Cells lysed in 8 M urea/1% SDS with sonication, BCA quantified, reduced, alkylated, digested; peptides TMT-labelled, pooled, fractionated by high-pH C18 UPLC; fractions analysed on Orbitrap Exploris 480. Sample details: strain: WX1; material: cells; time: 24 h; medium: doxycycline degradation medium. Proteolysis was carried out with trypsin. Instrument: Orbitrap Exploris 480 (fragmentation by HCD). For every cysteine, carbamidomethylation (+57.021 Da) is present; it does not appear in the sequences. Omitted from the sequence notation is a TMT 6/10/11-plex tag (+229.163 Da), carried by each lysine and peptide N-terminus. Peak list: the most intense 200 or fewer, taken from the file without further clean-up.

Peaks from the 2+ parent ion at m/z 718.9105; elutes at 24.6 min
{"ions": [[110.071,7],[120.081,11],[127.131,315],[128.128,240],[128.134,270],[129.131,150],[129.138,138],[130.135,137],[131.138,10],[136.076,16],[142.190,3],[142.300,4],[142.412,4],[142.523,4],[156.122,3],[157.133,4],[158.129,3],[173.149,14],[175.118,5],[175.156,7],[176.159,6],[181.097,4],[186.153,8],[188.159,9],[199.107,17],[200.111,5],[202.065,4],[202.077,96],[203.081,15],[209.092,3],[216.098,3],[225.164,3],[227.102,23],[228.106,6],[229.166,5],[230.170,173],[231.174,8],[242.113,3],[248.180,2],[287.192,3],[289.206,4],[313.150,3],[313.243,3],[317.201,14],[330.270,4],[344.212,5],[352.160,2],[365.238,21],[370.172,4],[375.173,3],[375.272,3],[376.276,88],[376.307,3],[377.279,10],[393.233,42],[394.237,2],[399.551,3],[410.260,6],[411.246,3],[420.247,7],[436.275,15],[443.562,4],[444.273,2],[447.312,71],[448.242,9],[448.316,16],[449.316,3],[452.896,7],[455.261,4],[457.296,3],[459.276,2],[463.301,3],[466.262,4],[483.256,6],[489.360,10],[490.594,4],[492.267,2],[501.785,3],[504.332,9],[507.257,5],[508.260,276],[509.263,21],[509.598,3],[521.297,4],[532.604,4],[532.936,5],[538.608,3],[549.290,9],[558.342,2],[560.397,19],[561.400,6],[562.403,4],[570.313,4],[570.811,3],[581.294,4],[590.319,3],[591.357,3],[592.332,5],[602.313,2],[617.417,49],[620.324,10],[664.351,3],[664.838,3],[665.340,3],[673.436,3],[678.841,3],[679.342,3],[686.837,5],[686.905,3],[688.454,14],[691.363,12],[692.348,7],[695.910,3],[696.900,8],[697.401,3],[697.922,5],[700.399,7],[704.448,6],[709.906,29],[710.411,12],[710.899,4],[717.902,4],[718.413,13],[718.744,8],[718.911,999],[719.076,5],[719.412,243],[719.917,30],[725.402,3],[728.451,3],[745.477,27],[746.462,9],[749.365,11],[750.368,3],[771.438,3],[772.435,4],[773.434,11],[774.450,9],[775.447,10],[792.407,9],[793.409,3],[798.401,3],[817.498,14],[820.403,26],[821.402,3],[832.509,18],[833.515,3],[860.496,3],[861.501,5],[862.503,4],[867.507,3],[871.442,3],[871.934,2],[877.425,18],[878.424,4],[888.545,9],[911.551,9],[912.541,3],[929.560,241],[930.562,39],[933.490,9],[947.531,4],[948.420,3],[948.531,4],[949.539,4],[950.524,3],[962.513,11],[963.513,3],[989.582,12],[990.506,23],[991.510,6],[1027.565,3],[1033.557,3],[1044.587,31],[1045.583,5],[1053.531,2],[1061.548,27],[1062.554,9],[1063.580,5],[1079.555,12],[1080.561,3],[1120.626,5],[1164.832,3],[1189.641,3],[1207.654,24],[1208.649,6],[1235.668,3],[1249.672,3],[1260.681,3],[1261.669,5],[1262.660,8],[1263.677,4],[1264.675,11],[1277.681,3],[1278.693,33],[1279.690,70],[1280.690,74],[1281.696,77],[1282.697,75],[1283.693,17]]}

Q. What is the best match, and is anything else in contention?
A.
#1 YDPSGAGIAK - 0.99

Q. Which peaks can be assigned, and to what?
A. reporter ion at 127.131, reporter ion at 128.128, reporter ion at 128.134, reporter ion at 129.131, reporter ion at 129.138, reporter ion at 130.135, reporter ion at 131.138, imm. Y at 136.076, internal SGA at 216.098, intact tag at 230.170, intact tag isotope at 231.174, internal PSG at 242.113, internal PSGA at 313.150, a1 at 365.238, internal PSGAG at 370.172, y1 at 376.276, y1 isotope at 377.279, b1 at 393.233, b1 isotope at 394.237, y2 at 447.312, y2 isotope at 448.316, y2 2nd isotope at 449.316, internal PSGAGI at 483.256, b2 at 508.260, b2 isotope at 509.263, y3 at 560.397, y3 isotope at 561.400, y3 2nd isotope at 562.403, y4 at 617.417, a4 at 664.351, y5 at 688.454, b4 at 692.348, precursor-H2O²⁺ at 709.906, precursor-H2O²⁺ isotope at 710.411, precursor²⁺ at 718.911, precursor²⁺ isotope at 719.412, precursor²⁺ 2nd isotope at 719.917, y6-NH3 at 728.451, y6 at 745.477, b5 at 749.365, b5 isotope at 750.368, a6 at 792.407, a6 isotope at 793.409, b6 at 820.403, b6 isotope at 821.402, y7 at 832.509, y7 isotope at 833.515, b7 at 877.425, b7 isotope at 878.424, y8-H2O at 911.551, y8-NH3 at 912.541, y8 at 929.560, y8 isotope at 930.562, a8 at 962.513, a8 isotope at 963.513, b8 at 990.506, b8 isotope at 991.510, y9-NH3 at 1027.565, a9 at 1033.557, y9 at 1044.587, y9 isotope at 1045.583, b9 at 1061.548, b9 isotope at 1062.554
Probable co-eluting peptide: SMTAAELQK (2+), giving b2 at 448.242, y2 at 504.332, b3 at 549.290, b4 at 620.324, b5 at 691.363, y4 at 746.462, y5 at 817.498, b7 at 933.490, y7 at 989.582, y8 at 1120.626